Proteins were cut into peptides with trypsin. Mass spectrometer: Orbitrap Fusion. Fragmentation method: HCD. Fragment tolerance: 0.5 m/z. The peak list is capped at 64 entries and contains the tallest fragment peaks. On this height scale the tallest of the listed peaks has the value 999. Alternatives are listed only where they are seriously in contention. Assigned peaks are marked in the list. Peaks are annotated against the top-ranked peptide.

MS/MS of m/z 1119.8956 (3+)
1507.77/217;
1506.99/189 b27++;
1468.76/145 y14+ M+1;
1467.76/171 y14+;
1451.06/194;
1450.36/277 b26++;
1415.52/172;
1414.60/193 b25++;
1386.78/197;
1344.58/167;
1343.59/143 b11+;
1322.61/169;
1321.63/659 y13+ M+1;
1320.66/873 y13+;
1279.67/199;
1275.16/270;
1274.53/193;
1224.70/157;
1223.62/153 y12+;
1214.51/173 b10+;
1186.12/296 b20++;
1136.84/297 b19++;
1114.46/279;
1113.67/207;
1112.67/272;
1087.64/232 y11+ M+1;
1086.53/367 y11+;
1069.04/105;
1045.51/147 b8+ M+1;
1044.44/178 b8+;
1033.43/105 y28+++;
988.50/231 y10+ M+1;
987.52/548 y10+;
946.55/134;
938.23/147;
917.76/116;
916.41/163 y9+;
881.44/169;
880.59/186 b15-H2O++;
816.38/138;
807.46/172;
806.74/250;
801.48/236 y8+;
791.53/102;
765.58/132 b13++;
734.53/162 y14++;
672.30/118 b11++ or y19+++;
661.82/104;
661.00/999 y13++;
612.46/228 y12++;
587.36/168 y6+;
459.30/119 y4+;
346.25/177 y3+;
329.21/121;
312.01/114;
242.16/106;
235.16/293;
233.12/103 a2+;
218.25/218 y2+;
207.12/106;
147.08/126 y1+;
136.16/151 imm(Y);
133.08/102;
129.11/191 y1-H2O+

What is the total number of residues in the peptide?
30 residues.

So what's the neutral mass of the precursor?
(m/z − 1.00728) × 3 = 3356.665 Da.

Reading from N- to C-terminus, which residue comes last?
K (lysine).

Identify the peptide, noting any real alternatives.
* LFDRYYGEVAEEGTFLFPHVADTLGALQAK (0.99)